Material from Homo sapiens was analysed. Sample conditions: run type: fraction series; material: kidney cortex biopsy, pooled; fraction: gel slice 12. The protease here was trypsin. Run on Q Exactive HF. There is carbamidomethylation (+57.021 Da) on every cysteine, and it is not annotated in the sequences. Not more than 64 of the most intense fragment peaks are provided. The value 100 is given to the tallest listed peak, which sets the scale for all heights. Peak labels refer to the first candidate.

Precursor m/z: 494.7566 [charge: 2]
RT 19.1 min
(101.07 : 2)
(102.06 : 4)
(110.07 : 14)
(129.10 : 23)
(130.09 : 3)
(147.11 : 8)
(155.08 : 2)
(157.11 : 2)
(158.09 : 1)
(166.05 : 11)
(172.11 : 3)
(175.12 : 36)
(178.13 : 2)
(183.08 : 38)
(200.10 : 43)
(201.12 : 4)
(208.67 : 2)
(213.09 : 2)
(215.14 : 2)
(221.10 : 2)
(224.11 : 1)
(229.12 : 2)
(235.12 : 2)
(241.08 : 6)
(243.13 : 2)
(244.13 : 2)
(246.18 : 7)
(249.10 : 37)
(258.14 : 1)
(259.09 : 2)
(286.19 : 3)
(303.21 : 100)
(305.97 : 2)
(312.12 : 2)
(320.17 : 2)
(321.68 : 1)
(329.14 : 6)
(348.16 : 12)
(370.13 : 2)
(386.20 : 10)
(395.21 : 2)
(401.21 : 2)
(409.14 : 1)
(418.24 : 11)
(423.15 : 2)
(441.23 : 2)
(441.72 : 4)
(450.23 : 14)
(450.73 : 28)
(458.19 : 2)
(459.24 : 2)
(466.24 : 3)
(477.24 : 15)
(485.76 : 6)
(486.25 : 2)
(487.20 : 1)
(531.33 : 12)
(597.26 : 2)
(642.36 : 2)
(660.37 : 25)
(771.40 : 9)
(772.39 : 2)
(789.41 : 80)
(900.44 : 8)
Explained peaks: y1 175.12, y2 303.21, y3 418.24, y4 531.33, y5 660.37, y6 789.41, y6++ 395.21, y7++ 459.24, b2 200.10, b3 329.14, b4 458.19, y1-H2O 157.11, y1-NH3 158.09, y2-NH3 286.19, y3-NH3 401.21, y5-H2O 642.36, y5-H2O++ 321.68, y6-H2O 771.40, y6-NH3 772.39, y6-H2O++ 386.20, y7-NH3 900.44, y7-H2O++ 450.23, y7-NH3++ 450.73, b2-NH3 183.08, b3-NH3 312.12, a2 172.11, int. ID-CO 201.12, int. EI-CO 215.14, int. ID 229.12, int. EE-H2O 241.08, int. EI 243.13, int. DK 244.13, int. EE 259.09, int. EEID 487.20, Imm-Q 101.07, Imm-E 102.06
Possible sequences: {"AQEEIDKR": "high"}
Calculated mass: 987.4985 Da
Residues whose order the peaks leave open: none